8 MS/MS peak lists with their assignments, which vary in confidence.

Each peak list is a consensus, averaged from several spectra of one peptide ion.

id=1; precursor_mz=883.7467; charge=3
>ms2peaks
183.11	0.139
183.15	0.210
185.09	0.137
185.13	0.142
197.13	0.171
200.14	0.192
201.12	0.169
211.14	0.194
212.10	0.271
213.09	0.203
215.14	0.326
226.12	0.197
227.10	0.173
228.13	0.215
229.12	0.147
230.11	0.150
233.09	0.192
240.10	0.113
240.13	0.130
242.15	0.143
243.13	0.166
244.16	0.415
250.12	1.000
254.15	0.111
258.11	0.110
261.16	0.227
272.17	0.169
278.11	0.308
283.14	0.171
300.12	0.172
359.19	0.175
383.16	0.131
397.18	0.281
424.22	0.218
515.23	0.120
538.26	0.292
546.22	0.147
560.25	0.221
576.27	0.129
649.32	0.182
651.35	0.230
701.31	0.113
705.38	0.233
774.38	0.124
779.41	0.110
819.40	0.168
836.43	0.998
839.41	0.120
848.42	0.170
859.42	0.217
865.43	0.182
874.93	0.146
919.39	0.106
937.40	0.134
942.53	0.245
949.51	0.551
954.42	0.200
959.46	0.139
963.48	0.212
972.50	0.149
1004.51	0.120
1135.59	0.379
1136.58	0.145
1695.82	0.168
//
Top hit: NYPDSTYLPN[+0.9840]ANYWLGQLNYNK - low; or NYPDSTYLPNAN[+0.9840]YWLGQLNYNK - very low
Fragment ions, taking the likeliest candidate: 261.16: y2; 424.22: y3; 538.26: y4; 651.35: y5; 779.41: y6; 836.43: y7; 949.51: y8; 1135.59: y9; 1695.82: y14; 848.42: y14++; 278.11: b2; 954.42: b8; 819.40: y7-NH3; 937.40: b8-NH3; 250.12: a2; 300.12: int PDS; 1136.58: y9 M+1

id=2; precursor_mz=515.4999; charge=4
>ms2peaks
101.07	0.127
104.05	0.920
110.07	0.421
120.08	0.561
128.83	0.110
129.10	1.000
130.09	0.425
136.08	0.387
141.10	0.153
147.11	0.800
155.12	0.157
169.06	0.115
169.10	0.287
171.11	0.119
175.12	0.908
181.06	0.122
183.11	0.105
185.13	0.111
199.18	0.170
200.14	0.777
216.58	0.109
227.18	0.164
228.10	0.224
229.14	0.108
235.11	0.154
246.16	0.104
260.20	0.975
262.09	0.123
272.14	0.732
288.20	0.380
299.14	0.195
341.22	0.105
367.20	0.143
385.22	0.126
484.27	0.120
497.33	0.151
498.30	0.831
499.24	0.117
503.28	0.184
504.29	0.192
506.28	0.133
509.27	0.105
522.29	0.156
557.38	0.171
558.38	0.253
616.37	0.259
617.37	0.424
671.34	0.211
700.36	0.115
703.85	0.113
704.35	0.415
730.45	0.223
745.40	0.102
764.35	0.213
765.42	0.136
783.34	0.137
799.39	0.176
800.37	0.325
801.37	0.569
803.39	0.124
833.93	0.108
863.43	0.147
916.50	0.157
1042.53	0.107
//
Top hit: M[+15.9949]NMFLHNINYDKFDIK - fairly high; or MNM[+15.9949]FLHNINYDKFDIK - very low
Fragment ions, taking the likeliest candidate: 147.11: y1; 260.20: y2; 522.29: y4; 765.42: y6; 1042.53: y8; 703.85: y11++; 833.93: y13++; 262.09: b2; 129.10: y1-H2O; 130.09: y1-NH3; 504.29: y4-H2O; 104.05: imm(M); 110.07: imm(H); 120.08: imm(F); 136.08: imm(Y)

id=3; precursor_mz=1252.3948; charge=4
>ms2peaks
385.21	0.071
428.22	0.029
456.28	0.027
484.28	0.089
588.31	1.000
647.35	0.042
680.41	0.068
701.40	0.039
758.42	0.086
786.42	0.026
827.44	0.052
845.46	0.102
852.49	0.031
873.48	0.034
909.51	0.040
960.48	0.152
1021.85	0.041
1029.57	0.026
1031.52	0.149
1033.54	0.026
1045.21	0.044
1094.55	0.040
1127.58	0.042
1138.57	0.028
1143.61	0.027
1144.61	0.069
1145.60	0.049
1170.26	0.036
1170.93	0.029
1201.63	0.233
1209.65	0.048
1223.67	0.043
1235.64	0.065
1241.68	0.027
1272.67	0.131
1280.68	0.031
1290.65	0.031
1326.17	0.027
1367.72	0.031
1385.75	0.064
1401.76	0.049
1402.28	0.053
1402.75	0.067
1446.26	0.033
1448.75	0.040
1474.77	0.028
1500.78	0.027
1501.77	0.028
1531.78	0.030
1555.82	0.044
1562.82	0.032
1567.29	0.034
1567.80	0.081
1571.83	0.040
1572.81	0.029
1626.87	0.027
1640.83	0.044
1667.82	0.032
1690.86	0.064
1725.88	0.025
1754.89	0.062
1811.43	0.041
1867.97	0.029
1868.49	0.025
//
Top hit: N[+0.9840]GVLVYFQ[+0.9840]GQFIHYPAKPVSVVDTTGAGDAFVAGLLAGLADSGIPTNTR - low; or N[+0.9840]GVLVYFQGQ[+0.9840]FIHYPAKPVSVVDTTGAGDAFVAGLLAGLADSGIPTNTR - low
Fragment ions, taking the likeliest candidate: 588.31: y5; 701.40: y6; 758.42: y7; 845.46: y8; 960.48: y9; 1031.52: y10; 1144.61: y11; 1201.63: y12; 1272.67: y13; 1385.75: y14; 385.21: b4; 484.28: b5; 647.35: b6; 1223.67: b22++; 1446.26: b27++; 1474.77: b28++; 1021.85: b29+++; 1567.80: b30++; 1094.55: b31+++; 1690.86: b32++; 1127.58: b32+++; 1754.89: b34++; 1170.26: b34+++; 1811.43: b35++; 1867.97: b36++; 827.44: y8-H2O; 456.28: a5; 1145.60: y11 M+1; 1868.49: b36++ M+1

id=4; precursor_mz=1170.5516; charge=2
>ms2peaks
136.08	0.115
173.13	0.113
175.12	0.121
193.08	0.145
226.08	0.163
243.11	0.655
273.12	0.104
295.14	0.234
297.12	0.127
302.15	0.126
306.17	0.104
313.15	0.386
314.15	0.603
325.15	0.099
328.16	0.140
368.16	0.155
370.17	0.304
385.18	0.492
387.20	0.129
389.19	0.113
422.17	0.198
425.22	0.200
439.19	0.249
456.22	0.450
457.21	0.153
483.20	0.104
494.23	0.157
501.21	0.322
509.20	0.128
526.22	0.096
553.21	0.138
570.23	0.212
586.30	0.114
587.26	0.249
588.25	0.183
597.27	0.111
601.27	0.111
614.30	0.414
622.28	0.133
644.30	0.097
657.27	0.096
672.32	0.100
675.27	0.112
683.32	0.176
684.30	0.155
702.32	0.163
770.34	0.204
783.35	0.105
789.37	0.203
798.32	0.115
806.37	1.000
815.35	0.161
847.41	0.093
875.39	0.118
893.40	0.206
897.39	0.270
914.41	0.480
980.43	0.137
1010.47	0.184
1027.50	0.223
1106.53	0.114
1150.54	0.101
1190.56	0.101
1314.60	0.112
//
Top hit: NQAAAMGGNVIYGISSPSQGMLSS - high
Fragment ions: 193.08: y2; 306.17: y3; 494.23: y5; 622.28: y6; 806.37: y8; 893.40: y9; 980.43: y10; 1150.54: y12; 243.11: b2; 314.15: b3; 385.18: b4; 456.22: b5; 587.26: b6; 815.35: b9; 914.41: b10; 1027.50: b11; 1190.56: b12; 875.39: y9-H2O; 226.08: b2-NH3; 297.12: b3-NH3; 368.16: b4-NH3; 439.19: b5-NH3; 570.23: b6-NH3; 798.32: b9-NH3; 897.39: b10-NH3; 1010.47: b11-NH3; 273.12: int SQG; 295.14: int PSQ-H2O; 302.15: int GML; 313.15: int PSQ; 328.16: int GGNV; 370.17: int PSQG; 389.19: int GMLS; 501.21: int PSQGM; 614.30: int PSQGML; 136.08: imm(Y)

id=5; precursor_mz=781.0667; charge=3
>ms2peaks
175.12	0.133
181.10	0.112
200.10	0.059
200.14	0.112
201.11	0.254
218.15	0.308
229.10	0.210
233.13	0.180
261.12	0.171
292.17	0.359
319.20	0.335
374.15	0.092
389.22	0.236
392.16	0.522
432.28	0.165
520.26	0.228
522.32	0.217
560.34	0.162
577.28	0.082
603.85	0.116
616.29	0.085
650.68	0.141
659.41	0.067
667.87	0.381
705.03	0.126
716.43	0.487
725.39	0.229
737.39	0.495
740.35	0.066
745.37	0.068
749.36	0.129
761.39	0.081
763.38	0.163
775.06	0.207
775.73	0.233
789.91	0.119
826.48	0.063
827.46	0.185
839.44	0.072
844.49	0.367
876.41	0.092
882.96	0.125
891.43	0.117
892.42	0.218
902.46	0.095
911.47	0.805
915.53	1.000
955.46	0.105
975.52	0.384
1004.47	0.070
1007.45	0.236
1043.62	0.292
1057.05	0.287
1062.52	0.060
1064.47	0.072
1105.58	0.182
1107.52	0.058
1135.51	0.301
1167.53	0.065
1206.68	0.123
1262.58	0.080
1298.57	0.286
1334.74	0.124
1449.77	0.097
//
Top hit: MPYKGSVEN[+0.9840]GAYKAQGVQLTAK - high
Fragment ions: 218.15: y2; 319.20: y3; 432.28: y4; 560.34: y5; 659.41: y6; 716.43: y7; 844.49: y8; 915.53: y9; 1043.62: y10; 522.32: y10++; 1206.68: y11; 603.85: y11++; 1334.74: y13; 667.87: y13++; 1449.77: y14; 725.39: y14++; 789.91: y15++; 839.44: y16++; 882.96: y17++; 911.47: y18++; 975.52: y19++; 650.68: y19+++; 1057.05: y20++; 705.03: y20+++; 1105.58: y21++; 737.39: y21+++; 229.10: b2; 392.16: b3; 520.26: b4; 577.28: b5; 763.38: b7; 892.42: b8; 1007.45: b9; 1064.47: b10; 1135.51: b11; 1298.57: b12; 749.36: b14++; 891.43: b17++; 955.46: b18++; 1062.52: b20++; 200.14: y2-H2O; 826.48: y8-H2O; 827.46: y8-NH3; 902.46: y18-H2O++; 374.15: b3-H2O; 745.37: b7-H2O; 740.35: b14-H2O++; 201.11: a2; 1107.52: a11; 775.06: prec-H2O+++; 200.10: int AQ; 233.13: int PY-CO; 261.12: int PY; 292.17: int YK; 389.22: int PYK

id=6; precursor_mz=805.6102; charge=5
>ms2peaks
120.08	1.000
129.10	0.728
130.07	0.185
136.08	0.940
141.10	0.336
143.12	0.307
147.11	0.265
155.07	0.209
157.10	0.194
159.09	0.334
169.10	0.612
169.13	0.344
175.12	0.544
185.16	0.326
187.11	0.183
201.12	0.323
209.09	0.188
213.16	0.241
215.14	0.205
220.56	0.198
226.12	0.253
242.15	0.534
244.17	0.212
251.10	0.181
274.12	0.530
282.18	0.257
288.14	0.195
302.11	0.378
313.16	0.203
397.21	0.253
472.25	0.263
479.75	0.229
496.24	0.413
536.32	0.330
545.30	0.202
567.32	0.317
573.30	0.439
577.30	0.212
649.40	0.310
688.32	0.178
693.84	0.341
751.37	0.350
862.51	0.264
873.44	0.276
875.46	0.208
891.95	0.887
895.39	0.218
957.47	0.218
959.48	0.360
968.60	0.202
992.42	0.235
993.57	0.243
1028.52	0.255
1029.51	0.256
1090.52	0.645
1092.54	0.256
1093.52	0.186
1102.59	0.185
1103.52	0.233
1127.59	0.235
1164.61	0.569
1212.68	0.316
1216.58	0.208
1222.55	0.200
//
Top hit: NKGVQAM[+15.9949]LDAVIDYLPSPVDVPAIN[+0.9840]GILDDGKDTPAER - medium; or NKGVQAMLDAVIDYLP[+15.9949]SPVDVPAIN[+0.9840]GILDDGKDTPAER - very low; or NKGVQAMLDAVIDYLPSP[+15.9949]VDVPAIN[+0.9840]GILDDGKDTPAER - very low
Fragment ions, taking the likeliest candidate: 175.12: y1; 472.25: y4; 573.30: y5; 688.32: y6; 873.44: y8; 1103.52: y10; 1216.58: y11; 693.84: y13++; 751.37: y14++; 891.95: y17++; 226.12: b2-NH3; 282.18: int PAI; 397.21: int PAIN[+0.9840]; 496.24: int PSPVD; 567.32: int PAIN[+0.9840]GI; 136.08: imm(Y)

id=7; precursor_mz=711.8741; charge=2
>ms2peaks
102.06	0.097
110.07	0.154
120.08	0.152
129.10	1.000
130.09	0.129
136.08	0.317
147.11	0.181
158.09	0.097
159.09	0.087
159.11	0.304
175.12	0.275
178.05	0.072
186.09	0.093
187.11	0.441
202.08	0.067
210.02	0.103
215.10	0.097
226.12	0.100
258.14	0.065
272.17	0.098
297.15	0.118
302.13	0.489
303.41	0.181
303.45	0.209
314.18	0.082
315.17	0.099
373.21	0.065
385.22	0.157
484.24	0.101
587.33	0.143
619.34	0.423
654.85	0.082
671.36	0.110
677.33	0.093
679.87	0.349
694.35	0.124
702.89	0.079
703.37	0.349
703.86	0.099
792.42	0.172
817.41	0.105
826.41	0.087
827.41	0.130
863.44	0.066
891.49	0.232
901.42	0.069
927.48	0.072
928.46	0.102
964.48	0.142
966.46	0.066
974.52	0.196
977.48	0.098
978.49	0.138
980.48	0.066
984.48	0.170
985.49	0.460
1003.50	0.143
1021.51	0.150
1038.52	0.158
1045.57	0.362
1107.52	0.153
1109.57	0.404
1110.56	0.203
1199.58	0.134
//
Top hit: NAKAM[+15.9949]VEVFLER - high
Fragment ions: 175.12: y1; 792.42: y6; 891.49: y7; 1038.52: y8; 1109.57: y9; 619.34: y10++; 654.85: y11++; 186.09: b2; 314.18: b3; 385.22: b4; 974.52: y8-CH4SO; 1021.51: y8-NH3; 1045.57: y9-CH4SO; 587.33: y10-CH4SO++; 297.15: b3-NH3; 158.09: a2; 679.87: prec-CH4SO++; 703.37: prec-NH3++; 102.06: imm(E); 120.08: imm(F); 703.86: prec-NH3++ M+1; 1110.56: y9 M+1

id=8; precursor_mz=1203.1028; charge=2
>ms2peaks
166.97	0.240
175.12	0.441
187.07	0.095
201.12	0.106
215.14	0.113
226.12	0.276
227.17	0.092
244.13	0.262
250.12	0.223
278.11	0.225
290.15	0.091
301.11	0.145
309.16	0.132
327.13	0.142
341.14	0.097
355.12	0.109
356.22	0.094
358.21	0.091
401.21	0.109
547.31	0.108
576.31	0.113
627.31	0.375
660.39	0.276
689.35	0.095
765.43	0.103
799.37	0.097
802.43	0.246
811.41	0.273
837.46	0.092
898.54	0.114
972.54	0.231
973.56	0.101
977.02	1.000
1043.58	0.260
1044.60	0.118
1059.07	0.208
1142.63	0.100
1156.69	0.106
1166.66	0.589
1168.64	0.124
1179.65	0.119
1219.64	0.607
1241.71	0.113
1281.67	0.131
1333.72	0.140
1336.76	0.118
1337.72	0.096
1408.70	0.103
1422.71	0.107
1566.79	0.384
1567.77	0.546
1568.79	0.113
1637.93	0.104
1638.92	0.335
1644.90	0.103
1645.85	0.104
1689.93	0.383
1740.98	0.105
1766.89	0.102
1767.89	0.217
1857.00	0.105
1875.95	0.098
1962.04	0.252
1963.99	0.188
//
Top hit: NYSSPPN[+0.9840]FGAQVVAAVLNDEALK - medium; or N[+0.9840]YSSPPNFGAQVVAAVLNDEALK - very low
Fragment ions, taking the likeliest candidate: 689.35: y6; 802.43: y7; 972.54: y9; 1043.58: y10; 1142.63: y11; 1241.71: y12; 1644.90: y16; 1857.00: y18; 278.11: b2; 250.12: a2; 1044.60: y10 M+1

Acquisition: The origin of the sample is Escherichia coli. Fragment ions were generated by HCD.